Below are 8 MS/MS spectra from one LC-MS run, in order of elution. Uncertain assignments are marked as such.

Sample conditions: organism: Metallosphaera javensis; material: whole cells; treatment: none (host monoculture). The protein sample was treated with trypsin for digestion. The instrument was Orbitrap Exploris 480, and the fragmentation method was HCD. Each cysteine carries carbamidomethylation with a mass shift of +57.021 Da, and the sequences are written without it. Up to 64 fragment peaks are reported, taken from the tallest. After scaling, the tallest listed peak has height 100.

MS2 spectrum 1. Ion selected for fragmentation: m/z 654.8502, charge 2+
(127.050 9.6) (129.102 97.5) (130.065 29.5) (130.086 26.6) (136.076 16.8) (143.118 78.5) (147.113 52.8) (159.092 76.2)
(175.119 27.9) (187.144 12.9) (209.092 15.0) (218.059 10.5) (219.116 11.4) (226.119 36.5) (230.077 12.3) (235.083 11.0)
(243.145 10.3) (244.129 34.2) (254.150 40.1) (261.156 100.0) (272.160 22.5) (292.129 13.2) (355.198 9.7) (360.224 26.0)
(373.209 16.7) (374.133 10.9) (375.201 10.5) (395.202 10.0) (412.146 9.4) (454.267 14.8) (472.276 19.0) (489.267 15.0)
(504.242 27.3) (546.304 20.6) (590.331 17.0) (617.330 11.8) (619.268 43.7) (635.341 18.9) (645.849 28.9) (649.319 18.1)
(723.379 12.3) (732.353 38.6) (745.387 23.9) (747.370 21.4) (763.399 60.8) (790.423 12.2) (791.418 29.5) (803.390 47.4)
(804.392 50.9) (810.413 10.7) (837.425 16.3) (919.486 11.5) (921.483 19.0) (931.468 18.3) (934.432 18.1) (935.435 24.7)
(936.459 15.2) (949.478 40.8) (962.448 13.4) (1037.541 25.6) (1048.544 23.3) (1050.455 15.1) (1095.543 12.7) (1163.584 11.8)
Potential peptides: not identified
Neutral mass: 1307.686 Da

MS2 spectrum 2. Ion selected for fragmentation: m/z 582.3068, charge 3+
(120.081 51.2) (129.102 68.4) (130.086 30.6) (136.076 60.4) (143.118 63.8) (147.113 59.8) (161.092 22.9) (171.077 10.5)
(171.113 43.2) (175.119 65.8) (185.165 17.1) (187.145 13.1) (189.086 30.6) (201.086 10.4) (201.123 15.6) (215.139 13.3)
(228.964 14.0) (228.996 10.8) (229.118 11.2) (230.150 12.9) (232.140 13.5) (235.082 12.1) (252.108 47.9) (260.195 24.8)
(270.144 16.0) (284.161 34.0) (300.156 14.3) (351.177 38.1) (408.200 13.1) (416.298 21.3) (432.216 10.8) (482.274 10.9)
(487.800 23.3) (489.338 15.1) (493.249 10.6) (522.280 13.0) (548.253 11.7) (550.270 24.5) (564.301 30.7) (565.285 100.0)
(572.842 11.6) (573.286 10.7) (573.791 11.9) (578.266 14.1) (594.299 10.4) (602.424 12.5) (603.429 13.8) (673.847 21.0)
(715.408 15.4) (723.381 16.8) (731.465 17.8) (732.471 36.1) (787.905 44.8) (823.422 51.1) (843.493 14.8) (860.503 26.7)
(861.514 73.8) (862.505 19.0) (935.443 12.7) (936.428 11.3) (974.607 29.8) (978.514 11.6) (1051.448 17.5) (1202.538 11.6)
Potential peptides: unknown
Neutral mass: 1743.899 Da

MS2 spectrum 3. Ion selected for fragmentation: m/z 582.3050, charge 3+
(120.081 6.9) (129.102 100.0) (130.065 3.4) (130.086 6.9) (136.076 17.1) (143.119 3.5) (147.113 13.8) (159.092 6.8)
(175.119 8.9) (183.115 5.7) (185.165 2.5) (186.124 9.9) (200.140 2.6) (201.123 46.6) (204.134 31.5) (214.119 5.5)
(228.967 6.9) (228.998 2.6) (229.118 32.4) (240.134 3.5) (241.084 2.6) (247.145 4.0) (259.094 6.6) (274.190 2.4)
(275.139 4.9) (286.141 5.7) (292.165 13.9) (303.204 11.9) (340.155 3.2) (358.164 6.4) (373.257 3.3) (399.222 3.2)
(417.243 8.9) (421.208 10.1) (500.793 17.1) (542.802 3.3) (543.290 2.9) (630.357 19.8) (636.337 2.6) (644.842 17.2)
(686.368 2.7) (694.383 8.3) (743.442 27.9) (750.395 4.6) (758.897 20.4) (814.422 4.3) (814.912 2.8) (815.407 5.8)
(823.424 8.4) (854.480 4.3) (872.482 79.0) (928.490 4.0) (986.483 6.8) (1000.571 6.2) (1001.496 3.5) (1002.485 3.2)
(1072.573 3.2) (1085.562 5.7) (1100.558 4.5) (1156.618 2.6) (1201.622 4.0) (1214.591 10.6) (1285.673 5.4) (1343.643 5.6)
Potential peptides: none found
Neutral mass: 1743.893 Da

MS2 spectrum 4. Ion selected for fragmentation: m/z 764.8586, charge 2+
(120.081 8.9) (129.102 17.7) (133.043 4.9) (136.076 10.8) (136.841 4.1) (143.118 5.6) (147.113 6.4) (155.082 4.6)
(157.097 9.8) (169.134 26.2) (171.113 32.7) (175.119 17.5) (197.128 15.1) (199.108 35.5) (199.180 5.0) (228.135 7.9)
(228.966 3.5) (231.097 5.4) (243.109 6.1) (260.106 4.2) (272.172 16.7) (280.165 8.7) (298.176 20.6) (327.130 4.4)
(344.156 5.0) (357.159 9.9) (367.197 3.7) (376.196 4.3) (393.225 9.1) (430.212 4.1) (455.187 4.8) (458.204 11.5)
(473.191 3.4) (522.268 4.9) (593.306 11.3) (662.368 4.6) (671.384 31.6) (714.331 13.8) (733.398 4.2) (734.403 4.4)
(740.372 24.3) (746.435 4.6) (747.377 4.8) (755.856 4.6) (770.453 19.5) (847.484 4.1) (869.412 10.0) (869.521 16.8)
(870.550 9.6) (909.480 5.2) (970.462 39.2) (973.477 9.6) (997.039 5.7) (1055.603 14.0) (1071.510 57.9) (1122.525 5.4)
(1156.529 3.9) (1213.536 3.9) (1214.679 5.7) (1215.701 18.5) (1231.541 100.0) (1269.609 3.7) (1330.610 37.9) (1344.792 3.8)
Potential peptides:
* TPVCTTEFAEFAR	0.99
Modifications: only the fixed ones; Error: -0.1 ppm; Backbone bonds with an ion: 11 of 12; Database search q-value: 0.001; Neutral mass: 1527.703 Da
Explained peaks: imm(F) 120.081, imm(C(cam)) 133.043, PV-CO internal 169.134, a2 171.113, y1 175.119, PV internal 197.128, b2 199.108, TE internal 231.097, VC internal 260.106, b3-H2O 280.165, b3 298.176, PVC internal 357.159, y3-NH3 376.196, y3 393.225, a4 430.212, b4 458.204, y4 522.268, y5 593.306, y12^2 714.331, y6 740.372, precursor-H2O^2 755.856, y7 869.412, y8 970.462, y9 1071.510, y10-H2O 1213.536, y10 1231.541, y11 1330.610

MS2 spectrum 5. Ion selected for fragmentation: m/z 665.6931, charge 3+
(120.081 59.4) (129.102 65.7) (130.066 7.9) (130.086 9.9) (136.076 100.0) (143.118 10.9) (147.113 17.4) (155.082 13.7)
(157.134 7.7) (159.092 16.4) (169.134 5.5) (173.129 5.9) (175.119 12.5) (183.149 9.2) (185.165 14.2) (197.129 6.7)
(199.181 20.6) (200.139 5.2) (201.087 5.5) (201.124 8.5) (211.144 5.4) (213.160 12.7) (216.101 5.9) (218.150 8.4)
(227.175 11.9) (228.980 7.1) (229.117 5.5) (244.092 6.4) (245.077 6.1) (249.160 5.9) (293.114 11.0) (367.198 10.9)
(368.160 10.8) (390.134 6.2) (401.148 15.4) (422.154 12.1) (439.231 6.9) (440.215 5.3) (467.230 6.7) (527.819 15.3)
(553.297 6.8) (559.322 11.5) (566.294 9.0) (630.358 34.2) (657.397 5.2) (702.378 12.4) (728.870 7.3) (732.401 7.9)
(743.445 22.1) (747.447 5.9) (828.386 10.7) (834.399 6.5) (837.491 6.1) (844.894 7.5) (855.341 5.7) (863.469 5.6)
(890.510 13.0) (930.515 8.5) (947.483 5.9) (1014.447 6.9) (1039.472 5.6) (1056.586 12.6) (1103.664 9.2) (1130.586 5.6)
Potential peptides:
* VDLHTPSLNQFIAAEAIR	0.90
Modifications: none; Error: -0.5 ppm; Backbone bonds with an ion: 7 of 17; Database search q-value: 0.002; Neutral mass: 1994.057 Da
Explained peaks: imm(F) 120.081, y1 175.119, y5 559.322, b5 566.294, y6 630.358, y7 743.445, b8 863.469, y8 890.510

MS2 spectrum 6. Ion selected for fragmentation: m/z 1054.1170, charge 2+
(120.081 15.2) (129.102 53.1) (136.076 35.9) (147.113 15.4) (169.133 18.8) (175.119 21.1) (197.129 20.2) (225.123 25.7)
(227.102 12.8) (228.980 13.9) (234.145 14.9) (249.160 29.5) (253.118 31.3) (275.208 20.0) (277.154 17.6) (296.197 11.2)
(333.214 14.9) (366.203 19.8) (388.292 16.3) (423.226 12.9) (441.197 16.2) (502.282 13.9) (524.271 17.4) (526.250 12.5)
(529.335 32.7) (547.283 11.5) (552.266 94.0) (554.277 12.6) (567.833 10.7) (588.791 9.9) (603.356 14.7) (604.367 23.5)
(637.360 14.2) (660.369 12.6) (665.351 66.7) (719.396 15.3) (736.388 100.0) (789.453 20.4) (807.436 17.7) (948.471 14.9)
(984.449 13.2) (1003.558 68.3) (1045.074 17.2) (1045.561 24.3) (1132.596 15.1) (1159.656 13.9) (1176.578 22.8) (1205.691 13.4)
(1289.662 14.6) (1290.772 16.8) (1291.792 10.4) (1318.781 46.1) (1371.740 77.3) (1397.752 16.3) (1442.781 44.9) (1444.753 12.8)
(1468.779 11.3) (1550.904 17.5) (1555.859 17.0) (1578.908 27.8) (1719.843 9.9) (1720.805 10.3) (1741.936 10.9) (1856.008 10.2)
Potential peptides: not identified
Neutral mass: 2106.219 Da

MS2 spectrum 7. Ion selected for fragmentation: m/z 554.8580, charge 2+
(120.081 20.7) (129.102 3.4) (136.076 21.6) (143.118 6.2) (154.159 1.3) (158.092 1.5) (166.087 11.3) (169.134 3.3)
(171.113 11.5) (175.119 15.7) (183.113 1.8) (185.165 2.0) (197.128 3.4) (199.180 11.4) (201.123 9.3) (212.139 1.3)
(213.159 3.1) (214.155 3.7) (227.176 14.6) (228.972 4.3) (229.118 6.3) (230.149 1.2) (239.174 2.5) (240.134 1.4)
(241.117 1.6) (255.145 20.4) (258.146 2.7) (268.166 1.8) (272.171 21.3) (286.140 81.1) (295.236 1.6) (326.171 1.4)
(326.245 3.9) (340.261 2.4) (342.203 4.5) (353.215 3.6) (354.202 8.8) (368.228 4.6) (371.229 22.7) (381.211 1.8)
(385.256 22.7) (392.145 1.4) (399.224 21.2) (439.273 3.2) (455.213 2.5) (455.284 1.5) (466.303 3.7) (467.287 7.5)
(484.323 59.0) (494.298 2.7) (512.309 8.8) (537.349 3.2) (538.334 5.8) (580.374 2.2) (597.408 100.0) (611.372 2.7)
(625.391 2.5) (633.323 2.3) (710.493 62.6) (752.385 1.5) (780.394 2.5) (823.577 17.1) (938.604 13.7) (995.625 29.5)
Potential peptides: not identified
Neutral mass: 1107.701 Da

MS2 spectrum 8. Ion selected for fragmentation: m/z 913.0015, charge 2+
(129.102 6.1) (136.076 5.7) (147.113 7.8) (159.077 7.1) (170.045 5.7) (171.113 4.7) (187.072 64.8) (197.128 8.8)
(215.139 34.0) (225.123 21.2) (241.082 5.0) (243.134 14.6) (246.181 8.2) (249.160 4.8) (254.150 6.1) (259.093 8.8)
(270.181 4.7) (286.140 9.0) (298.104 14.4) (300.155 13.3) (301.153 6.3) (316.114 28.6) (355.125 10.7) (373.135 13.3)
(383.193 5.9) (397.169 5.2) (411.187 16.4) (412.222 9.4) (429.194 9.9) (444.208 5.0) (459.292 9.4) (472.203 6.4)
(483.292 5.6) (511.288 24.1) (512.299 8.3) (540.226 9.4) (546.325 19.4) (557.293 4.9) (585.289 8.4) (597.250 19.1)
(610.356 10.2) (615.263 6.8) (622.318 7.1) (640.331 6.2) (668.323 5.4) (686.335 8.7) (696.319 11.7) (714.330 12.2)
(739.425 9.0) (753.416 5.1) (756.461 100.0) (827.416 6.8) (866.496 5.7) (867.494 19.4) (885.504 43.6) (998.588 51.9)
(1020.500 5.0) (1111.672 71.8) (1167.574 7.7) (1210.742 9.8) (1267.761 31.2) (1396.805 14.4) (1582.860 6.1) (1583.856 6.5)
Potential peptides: unknown
Neutral mass: 1823.988 Da